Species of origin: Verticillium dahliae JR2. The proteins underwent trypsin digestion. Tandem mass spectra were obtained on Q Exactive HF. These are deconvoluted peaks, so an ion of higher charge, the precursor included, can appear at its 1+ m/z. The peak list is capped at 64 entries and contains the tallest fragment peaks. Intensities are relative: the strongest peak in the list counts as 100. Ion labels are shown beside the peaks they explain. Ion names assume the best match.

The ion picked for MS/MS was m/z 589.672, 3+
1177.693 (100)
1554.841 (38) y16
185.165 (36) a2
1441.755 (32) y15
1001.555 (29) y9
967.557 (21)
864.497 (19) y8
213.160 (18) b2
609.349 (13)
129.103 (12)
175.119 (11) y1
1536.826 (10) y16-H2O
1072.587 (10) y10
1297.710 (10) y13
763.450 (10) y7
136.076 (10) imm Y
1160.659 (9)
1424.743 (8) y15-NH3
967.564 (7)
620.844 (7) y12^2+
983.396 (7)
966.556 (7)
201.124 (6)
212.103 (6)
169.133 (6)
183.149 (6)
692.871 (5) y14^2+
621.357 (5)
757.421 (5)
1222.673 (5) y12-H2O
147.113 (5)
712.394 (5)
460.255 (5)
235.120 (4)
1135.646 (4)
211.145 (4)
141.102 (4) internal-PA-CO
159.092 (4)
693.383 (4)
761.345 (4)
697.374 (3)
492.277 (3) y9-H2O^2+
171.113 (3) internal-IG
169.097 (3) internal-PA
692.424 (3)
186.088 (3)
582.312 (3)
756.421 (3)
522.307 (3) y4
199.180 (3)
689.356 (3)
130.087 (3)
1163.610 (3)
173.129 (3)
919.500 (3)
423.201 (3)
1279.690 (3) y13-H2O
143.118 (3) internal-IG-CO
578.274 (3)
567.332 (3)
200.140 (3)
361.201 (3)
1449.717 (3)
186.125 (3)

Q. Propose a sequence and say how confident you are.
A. VIIGSGPAAHTAAVYLAR, 90%

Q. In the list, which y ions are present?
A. y1, y4, y7, y8, y9, y10, y12, y13, y14, y15 and y16.